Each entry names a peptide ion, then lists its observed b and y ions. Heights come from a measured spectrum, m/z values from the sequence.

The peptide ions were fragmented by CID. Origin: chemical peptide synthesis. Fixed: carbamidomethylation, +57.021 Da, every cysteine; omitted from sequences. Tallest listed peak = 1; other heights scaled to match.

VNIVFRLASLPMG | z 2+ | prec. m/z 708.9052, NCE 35
207.080|0.01 y(2)
214.119|0.01 b(2)
304.133|0.45 y(3)
327.203|0.02 b(3)
365.224|0.01 b(6)^2
417.217|0.07 y(4)
426.271|0.02 b(4)
457.285|0.02 b(8)^2
496.273|0.01 y(9)^2
500.801|0.01 b(9)^2
504.249|0.05 y(5)
557.343|0.04 b(10)^2
573.340|0.05 b(5)
575.286|0.02 y(6)
602.350|0.03 y(11)^2
605.869|0.04 b(11)^2
659.371|0.06 y(12)^2
671.389|0.23 b(12)^2
688.370|0.06 y(7)
729.441|0.02 b(6)
842.525|0.03 b(7)
844.471|0.02 y(8)
913.562|0.19 b(8)
991.539|0.06 y(9)
1000.594|0.11 b(9)
1090.608|0.04 y(10)
1113.678|1.00 b(10)
1203.692|0.01 y(11)

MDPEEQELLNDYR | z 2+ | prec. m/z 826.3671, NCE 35
247.075|0.01 b(2)
338.182|0.12 y(2)
344.127|0.01 b(3)
397.214|0.01 y(6)^2
453.209|0.04 y(3)
461.735|0.01 y(7)^2
473.170|0.01 b(4)
567.252|0.17 y(4)
590.286|0.01 y(9)^2
602.213|0.04 b(5)
680.336|0.12 y(5)
703.333|1.00 y(11)^2
730.271|0.05 b(6)
760.847|0.02 y(12)^2
793.420|0.11 y(6)
859.314|0.06 b(7)
922.463|0.07 y(7)
972.398|0.09 b(8)
1050.521|0.10 y(8)
1085.482|0.14 b(9)
1179.564|0.06 y(9)
1199.525|0.03 b(10)
1308.607|0.01 y(10)
1314.552|0.06 b(11)
1405.659|0.02 y(11)
1477.615|0.01 b(12)
1520.686|0.01 y(12)

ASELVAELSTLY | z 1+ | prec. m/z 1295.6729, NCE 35
401.203|0.01 b(4)
483.245|0.01 y(4)
500.271|0.05 b(5)
571.309|0.07 b(6)
596.329|0.01 y(5)
700.351|0.14 b(7)
725.372|0.03 y(6)
796.409|0.04 y(7)
813.435|0.66 b(8)
895.477|0.02 y(8)
900.467|0.25 b(9)
1001.515|0.20 b(10)
1008.561|0.02 y(9)
1114.599|1.00 b(11)